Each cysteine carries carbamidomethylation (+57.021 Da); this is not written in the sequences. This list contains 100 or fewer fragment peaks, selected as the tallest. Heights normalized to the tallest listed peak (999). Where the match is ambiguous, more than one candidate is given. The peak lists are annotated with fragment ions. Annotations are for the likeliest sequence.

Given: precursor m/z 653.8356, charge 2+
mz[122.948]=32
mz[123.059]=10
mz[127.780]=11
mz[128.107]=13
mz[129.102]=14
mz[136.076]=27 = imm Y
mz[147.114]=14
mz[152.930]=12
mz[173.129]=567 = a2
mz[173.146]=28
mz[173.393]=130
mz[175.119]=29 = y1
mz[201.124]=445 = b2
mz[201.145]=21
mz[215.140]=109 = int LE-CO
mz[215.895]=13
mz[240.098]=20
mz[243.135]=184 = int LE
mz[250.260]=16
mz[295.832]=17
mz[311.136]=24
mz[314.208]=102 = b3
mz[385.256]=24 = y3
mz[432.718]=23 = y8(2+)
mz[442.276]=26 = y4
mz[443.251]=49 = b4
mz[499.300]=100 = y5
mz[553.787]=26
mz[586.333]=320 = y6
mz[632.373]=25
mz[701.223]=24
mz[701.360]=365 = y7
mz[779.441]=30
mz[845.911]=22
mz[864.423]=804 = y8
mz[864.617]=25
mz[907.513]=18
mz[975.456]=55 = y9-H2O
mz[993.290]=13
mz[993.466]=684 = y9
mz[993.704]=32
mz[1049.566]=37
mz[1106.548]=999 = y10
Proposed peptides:
#1 TVLEYDSGGPLR | 99%
PTMs: none
Elemental formula: C57H91N15O20
Calculated monoisotopic mass: 1305.6565 Da
Mass error: +0.1 ppm
Source protein: Uncharacterized protein (FEAC_24950, A0A0D8FU75)
Observed mass: 1305.657 Da
Peptide ends: one end was not made by the enzyme

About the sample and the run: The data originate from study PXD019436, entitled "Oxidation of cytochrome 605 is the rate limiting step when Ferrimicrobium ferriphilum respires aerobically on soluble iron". organism=Ferrimicrobium acidiphilum DSM 19497. The sample: run type: fraction series; strain: DSM 19497; material: cells; fraction: basic reverse phase fraction 07. Protease used: trypsin. Spectra were acquired by HCD fragmentation; the instrument was Orbitrap Fusion.